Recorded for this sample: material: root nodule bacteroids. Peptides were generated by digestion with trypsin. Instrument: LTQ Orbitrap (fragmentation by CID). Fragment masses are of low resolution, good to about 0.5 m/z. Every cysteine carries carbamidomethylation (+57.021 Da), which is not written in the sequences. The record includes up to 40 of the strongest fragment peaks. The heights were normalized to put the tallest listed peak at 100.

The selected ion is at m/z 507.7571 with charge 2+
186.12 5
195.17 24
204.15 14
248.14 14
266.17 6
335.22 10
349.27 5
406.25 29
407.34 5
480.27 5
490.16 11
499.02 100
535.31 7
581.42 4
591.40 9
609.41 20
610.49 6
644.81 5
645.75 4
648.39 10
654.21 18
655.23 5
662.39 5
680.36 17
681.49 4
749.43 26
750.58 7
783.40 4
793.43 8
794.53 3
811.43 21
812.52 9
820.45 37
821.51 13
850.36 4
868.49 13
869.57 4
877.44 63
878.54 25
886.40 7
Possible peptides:
* HGATIEAMGK: 50%
* HGATLEAMGK: 50%
These differ only by I and L, which have the same mass.
Fragment assignments (top candidate):
204.15 y2
335.22 y3
406.25 y4
535.31 y5
648.39 y6
749.43 y7
820.45 y8
877.44 y9
195.17 b2
266.17 b3
480.27 b5
609.41 b6
680.36 b7
811.43 b8
868.49 b9
186.12 y2-18
248.14 b3-18
349.27 b4-18
591.40 b6-18
662.39 b7-18
793.43 b8-18
850.36 b9-18
581.42 a6
783.40 a8
499.02 p-18^2
407.34 y4 isotope
610.49 b6 isotope
681.49 b7 isotope
750.58 y7 isotope
794.53 b8-18 isotope
812.52 b8 isotope
821.51 y8 isotope
869.57 b9 isotope
878.54 y9 isotope